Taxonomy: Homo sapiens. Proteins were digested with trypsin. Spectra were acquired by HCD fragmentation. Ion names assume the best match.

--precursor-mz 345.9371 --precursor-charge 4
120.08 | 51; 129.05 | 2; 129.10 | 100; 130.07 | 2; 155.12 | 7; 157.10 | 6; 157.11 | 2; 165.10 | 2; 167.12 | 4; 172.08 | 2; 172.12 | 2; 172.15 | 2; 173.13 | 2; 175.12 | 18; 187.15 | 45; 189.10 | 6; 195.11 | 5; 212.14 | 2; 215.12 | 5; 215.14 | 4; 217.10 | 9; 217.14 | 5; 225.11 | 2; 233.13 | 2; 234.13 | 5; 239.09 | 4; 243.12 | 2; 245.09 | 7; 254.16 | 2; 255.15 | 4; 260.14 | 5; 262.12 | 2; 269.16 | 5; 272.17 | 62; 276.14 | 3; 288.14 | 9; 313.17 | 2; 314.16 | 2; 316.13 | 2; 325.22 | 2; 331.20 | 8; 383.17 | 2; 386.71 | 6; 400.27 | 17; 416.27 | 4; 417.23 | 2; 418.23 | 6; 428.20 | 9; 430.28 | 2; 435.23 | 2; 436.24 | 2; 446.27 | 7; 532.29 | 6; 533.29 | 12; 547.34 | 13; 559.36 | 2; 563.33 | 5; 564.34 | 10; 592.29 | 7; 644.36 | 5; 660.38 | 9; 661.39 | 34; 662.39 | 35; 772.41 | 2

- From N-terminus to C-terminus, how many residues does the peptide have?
  Length: 11 residues.

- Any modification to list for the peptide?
  No modification to report.

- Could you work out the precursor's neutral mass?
  M = (m/z − 1.00728) × 4 = 1379.719 Da.

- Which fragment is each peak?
  y1 +R	175.12
y2 +P	272.17
y3 +K	400.27
y4 +F	547.34
y5 +N	661.39
y5++	331.20
b2 +KM	260.14
b5 +ANF	592.29
y1-H2O	157.11
y2-H2O	254.16
y2-NH3	255.15
y6-NH3	772.41
y6-NH3++	386.71
b2-NH3	243.12
b3-H2O	313.17
b3-NH3	314.16
b4-NH3	428.20
b5-NH3++	288.14
F immonium	120.08

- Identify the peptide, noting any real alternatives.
  KMANFQNFKPR (confident)

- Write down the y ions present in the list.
  y1, y2, y3, y4 and y5.

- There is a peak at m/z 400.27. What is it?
  The ion observed at m/z 400.27 is y3. It represents the last 3 residues (KPR), charge 1+.

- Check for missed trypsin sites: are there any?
  1 in total, after K1.